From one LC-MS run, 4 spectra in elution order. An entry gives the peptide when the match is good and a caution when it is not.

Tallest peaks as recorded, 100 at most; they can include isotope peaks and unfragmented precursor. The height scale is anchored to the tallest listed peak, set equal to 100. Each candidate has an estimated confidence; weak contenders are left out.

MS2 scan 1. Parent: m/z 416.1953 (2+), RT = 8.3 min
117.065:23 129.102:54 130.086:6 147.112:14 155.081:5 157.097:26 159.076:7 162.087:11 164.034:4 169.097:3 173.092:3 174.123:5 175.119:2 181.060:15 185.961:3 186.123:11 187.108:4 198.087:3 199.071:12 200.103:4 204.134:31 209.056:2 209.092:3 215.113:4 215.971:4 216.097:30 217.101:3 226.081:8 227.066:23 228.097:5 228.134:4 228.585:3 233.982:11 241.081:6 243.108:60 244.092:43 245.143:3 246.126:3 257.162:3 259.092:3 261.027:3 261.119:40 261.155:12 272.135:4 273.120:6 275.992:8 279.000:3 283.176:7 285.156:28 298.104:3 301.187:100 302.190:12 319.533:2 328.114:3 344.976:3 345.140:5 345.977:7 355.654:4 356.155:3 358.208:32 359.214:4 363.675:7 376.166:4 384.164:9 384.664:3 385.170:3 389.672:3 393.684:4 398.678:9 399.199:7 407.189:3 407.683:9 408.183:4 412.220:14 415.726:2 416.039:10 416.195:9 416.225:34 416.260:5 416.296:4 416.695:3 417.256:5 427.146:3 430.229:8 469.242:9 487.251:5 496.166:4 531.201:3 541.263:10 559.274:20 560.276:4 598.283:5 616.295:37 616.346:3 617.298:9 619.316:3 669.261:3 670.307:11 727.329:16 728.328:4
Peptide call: SQEE[Carbamidomethyl]PGK
Estimated confidence: moderate, 70%
What each peak is:
129.102: y1-H2O
130.086: y1-NH3
147.112: y1
186.123: y2-H2O
187.108: y2-NH3
198.087: b2-H2O
199.071: b2-NH3
204.134: y2
216.097: b2
217.101: b2 isotope
283.176: y3-H2O
301.187: y3
302.190: y3 isotope
328.114: b3-NH3
345.140: b3
363.675: y6-H2O++
407.189: precursor-H2O++
407.683: precursor-NH3++
408.183: precursor-NH3++ isotope
416.195: precursor++
469.242: y4-H2O
487.251: y4
531.201: b4
598.283: y5-H2O
616.295: y5
617.298: y5 isotope
727.329: y6-NH3
728.328: y6-NH3 isotope

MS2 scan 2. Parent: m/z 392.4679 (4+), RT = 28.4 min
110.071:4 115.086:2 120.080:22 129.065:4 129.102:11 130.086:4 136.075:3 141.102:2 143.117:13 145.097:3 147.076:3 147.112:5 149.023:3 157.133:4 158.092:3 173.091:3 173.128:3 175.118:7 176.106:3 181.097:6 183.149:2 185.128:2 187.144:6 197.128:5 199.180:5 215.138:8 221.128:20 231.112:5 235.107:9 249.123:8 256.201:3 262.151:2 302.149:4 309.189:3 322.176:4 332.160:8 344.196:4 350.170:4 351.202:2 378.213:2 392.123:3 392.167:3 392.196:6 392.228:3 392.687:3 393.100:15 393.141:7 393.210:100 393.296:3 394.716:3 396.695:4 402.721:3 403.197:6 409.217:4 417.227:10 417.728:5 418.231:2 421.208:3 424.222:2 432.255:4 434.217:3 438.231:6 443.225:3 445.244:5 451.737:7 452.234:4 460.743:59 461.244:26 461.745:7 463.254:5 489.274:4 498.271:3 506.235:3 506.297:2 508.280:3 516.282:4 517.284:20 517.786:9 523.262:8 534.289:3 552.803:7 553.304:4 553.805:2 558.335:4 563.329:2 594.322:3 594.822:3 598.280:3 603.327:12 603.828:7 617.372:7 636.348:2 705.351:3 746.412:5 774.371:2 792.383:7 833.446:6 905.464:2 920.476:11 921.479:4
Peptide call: ITFTALSSEKRE[Carbamidomethyl]K
Estimated confidence: weak, 45%
Other possibilities: ITFTALSSEK[Carbamidomethyl]REK - very weak, 25%
The fragments leave the site open.
What each peak is, assuming the first:
120.080: imm. F
129.102: y1-H2O
130.086: y1-NH3
145.097: internal-TA-CO
147.112: y1
157.133: internal-AL-CO
173.091: internal-TA
185.128: internal-AL
187.144: a2
197.128: b2-H2O
215.138: b2
221.128: internal-TF-CO
231.112: internal-TF-H2O
249.123: internal-TF
309.189: y4++
332.160: internal-TFT-H2O
344.196: b3-H2O
350.170: internal-TFT
417.227: y6++
417.728: y6++ isotope
418.231: y6++ 2nd isotope
421.208: internal-TFTA
445.244: b4-H2O
451.737: y7-H2O++
460.743: y7++
461.244: y7++ isotope
461.745: y7++ 2nd isotope
463.254: b4
489.274: y3
506.297: a5
508.280: y8-H2O++
516.282: b5-H2O
517.284: y8++
517.786: y8++ isotope
534.289: b5
552.803: y9++
553.304: y9++ isotope
553.805: y9++ 2nd isotope
594.322: y10-H2O++
594.822: y10-H2O++ isotope
603.327: y10++
603.828: y10++ isotope
617.372: y4
746.412: y5
833.446: y6
920.476: y7
921.479: y7 isotope

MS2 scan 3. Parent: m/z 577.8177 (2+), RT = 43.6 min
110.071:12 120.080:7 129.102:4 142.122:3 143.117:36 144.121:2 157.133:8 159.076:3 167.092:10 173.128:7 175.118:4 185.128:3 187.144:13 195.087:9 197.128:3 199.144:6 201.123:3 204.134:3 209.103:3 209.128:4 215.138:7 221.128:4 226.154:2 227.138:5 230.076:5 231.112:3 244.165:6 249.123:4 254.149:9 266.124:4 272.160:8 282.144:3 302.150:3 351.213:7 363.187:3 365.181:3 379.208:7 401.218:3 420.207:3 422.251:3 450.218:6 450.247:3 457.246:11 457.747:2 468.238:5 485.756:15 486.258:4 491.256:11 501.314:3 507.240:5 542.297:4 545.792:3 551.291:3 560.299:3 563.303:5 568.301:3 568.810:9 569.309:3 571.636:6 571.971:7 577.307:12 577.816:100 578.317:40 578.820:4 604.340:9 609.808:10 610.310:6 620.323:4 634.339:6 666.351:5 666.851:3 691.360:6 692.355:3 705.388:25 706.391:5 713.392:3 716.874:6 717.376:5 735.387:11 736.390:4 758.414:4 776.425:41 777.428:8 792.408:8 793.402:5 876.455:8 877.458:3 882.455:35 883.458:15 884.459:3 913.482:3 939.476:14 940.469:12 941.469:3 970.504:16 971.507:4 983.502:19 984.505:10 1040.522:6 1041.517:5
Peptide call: AIGHATLGTASR
Estimated confidence: very strong, 99%
Modifications: none | Precursor mass error: +0.4 ppm | Share of listed intensity explained: 47% | Cleavages seen: 8 of 11
What each peak is:
110.071: imm. H
157.133: a2
175.118: y1
185.128: b2
254.149: internal-TLG-H2O
266.124: internal-GHA
272.160: internal-TLG
351.213: a4
379.208: b4
422.251: a5
450.247: b5
457.246: y9++
457.747: y9++ isotope
485.756: y10++
486.258: y10++ isotope
491.256: y5
542.297: y11++
551.291: b6
568.810: precursor-H2O++
569.309: precursor-H2O++ isotope
577.816: precursor++
578.317: precursor++ isotope
578.820: precursor++ 2nd isotope
604.340: y6
705.388: y7
706.391: y7 isotope
758.414: y8-H2O
776.425: y8
777.428: y8 isotope
913.482: y9
970.504: y10
971.507: y10 isotope

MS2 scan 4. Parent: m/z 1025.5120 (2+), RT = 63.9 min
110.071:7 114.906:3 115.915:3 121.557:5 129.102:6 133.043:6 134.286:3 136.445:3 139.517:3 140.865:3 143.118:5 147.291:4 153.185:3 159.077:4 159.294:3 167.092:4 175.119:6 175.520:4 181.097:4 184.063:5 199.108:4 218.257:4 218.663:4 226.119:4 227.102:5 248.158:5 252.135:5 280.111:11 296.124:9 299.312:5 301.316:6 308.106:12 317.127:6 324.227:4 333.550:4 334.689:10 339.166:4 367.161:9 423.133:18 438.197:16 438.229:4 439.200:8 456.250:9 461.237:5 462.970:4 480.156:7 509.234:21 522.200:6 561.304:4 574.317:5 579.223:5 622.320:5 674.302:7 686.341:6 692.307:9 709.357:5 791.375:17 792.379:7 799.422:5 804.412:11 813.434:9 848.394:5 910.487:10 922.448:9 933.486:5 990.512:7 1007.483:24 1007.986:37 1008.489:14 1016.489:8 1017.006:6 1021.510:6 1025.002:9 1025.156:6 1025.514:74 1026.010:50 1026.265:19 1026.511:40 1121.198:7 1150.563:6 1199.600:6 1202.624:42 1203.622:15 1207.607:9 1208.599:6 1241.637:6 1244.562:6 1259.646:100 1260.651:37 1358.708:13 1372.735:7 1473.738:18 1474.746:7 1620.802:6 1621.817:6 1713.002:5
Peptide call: LGVC[Carbamidomethyl]FDVPTASVTEIQE[Carbamidomethyl]K
Estimated confidence: weak, 40%
What each peak is:
129.102: y1-H2O
133.043: imm. C(cam)
143.118: a2
317.127: internal-GVC[Carbamidomethyl]
423.133: internal-C[Carbamidomethyl]FD
461.237: y3
522.200: internal-VC[Carbamidomethyl]FD
574.317: y4
674.302: b6-H2O
686.341: y5-NH3
692.307: b6
791.375: b7
792.379: b7 isotope
804.412: y6
990.512: y8
1016.489: precursor-H2O++
1017.006: precursor-NH3++
1025.514: precursor++
1026.010: precursor++ isotope
1026.511: precursor++ 2nd isotope
1241.637: y11-H2O
1259.646: y11
1260.651: y11 isotope
1358.708: y12
1473.738: y13
1474.746: y13 isotope
1620.802: y14
1621.817: y14 isotope

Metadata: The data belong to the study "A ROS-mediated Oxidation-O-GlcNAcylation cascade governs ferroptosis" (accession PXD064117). Material from Homo sapiens was analysed. FOXK2 immunoprecipitates digested by S-Trap with trypsin/LysC; OGT gel bands in-gel trypsin digested, C8 ZipTip cleanup. nanoAcquity UPLC C18 nanoLC on Orbitrap Fusion Lumos; HCD-product-dependent EThcD for FOXK2, HCD for OGT. Experimental condition: material: immunoprecipitated FOXK2 protein; extract: FOXK2 immunoprecipitation, S-Trap digest. The digestion used trypsin. Mass spectrometer Orbitrap Fusion Lumos, fragmentation HCD.